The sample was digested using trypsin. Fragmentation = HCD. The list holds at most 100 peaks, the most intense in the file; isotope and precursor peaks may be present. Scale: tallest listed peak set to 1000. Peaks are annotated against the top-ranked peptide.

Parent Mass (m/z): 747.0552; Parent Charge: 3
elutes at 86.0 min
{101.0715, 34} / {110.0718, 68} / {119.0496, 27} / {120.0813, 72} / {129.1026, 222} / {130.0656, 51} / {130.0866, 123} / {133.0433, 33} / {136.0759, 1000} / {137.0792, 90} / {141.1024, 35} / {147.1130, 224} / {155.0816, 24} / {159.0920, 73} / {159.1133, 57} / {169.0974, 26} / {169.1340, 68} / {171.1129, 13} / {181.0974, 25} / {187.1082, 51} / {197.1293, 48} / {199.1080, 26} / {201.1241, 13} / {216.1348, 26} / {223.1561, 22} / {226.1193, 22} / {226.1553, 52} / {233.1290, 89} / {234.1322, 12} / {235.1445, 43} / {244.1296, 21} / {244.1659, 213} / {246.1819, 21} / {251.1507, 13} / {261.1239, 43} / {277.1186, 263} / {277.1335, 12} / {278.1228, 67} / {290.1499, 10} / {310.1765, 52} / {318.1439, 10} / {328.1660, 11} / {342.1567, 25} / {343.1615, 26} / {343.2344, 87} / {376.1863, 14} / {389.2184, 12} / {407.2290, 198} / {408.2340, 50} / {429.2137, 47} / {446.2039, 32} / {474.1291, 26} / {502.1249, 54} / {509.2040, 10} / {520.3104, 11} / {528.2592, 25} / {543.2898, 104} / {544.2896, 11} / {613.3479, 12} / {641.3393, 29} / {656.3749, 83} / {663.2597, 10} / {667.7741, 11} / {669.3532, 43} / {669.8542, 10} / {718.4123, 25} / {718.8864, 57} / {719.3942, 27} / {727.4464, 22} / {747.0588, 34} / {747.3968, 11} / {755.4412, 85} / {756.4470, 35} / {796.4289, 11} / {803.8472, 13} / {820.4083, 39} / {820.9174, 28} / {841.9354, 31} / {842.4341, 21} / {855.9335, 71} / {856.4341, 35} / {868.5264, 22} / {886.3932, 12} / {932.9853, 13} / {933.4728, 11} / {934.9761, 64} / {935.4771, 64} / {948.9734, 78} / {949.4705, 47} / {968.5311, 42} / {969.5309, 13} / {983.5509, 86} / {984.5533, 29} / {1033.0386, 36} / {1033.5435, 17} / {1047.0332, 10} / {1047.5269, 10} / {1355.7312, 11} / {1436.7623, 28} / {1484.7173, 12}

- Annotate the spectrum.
  y_1: 147.1130
y_2: 246.1819
y_3: 343.2344
y_8: 968.5311
b_5: 543.2898
b_6: 656.3749
b_7: 755.4412
b_8: 868.5264
b_9: 983.5509
b_14++: 820.4083
b_15++: 855.9335
b_16++: 948.9734
b_18++: 1047.0332
y_1-H2O: 129.1026
y_1-NH3: 130.0866
y_16-NH3++: 933.4728
y_18-H2O++: 1033.0386
a_7: 727.4464
parent+++: 747.0588
Q immonium: 101.0715
C(cam) immonium: 133.0433
W immonium: 159.0920
b_5 13C: 544.2896
parent+++ 13C: 747.3968
b_7 13C: 756.4470
b_14++ 13C: 820.9174
b_15++ 13C: 856.4341
b_16++ 13C: 949.4705
y_8 13C: 969.5309
b_9 13C: 984.5533
y_18-H2O++ 13C: 1033.5435
b_18++ 13C: 1047.5269

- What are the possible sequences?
  RSLADLVLDQC[Carbamidomethyl]PDRAWPVK (probable)